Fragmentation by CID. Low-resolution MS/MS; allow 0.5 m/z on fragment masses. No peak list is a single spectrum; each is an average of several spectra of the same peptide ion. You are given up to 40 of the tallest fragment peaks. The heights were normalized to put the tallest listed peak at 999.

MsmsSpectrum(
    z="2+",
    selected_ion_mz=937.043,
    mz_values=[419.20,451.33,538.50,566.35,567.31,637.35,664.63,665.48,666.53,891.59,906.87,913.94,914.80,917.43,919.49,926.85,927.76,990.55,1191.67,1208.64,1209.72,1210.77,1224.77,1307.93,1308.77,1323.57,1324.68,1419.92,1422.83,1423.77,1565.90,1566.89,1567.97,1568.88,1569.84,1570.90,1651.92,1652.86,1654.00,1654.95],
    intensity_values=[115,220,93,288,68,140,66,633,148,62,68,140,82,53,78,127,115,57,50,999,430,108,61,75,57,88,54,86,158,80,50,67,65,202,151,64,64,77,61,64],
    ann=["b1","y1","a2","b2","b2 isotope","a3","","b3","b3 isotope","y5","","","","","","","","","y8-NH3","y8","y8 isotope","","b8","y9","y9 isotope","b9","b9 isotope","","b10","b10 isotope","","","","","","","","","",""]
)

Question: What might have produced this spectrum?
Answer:
1. [+304.2054]-NFVPGYNQVVK[+304.2054]: 99%

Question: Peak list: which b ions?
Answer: b1, b2, b3, b8, b9 and b10.